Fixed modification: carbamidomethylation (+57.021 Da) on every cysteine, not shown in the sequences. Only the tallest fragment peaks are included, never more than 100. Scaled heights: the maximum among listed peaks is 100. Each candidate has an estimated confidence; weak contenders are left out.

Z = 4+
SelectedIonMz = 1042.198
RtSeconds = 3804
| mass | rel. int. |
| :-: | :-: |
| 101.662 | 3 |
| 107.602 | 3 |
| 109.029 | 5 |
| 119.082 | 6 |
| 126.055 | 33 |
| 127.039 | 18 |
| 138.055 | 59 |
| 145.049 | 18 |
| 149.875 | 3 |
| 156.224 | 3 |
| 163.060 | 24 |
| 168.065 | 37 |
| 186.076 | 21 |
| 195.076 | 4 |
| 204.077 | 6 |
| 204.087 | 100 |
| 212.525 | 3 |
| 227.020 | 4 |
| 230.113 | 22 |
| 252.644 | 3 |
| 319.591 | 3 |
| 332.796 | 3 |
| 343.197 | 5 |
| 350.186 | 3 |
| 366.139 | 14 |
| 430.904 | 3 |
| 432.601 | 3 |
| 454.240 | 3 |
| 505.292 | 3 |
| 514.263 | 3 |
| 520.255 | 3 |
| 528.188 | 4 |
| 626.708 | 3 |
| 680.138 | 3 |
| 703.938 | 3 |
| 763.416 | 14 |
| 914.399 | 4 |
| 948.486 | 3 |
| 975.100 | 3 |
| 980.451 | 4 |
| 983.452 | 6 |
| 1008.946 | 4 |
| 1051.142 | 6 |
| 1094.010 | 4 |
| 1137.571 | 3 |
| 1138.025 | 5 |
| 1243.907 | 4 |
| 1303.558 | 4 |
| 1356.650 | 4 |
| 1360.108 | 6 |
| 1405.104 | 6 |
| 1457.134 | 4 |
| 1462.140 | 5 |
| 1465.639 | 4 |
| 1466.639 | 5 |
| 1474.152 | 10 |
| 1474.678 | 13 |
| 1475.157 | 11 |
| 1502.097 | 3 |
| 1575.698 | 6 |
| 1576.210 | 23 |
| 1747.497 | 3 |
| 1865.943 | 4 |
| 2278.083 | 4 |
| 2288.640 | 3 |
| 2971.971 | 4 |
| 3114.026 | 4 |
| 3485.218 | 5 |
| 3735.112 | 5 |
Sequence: TQLGN(HexNAc2Hex5)CSGIGDSTHYGYSTGQPCVFIK with an M+2 precursor
Chance of being right: 0.90
PTMs: an N-glycan of composition HexNAc2Hex5 on N5
Molecular formula: C172H267N37O78S2
Theoretical neutral mass: 4162.7505 Da
Intensity explained: 55%
Organism: Sus scrofa
Residues whose order the peaks leave open: T1-Q2, G4-N5, C6-S7, G8-I9, D11-Y15, G16-T19, G20-Q21, P22-K27
Peak assignments:
ion	m/z
HexNAc fragment	138.06
HexNAc-2H2O	168.07
HexNAc-H2O	186.08
HexNAc	204.09
b2	230.11
b3	343.20
HexHexNAc	366.14
b5	514.26
int CVFI	520.26
Hex2HexNAc	528.19
y6	763.42
b9-NH3	914.40
y8	948.49
y17(2+)	980.45
y18(2+)	1008.95
y20(2+)	1094.01
y12	1356.65
Y0(2+)	1474.15
Y1(2+)	1575.70
Y1(2+)+i	1576.21

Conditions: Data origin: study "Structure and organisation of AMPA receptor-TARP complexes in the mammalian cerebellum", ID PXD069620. The sample was taken from Sus scrofa domesticus. The sample: material: cerebellar synaptosome AMPA receptor complexes; treatment: GluA4 nanobody (Nb74) pull-down. The digestion used trypsin. Instrument and fragmentation method: Q Exactive Plus, HCD.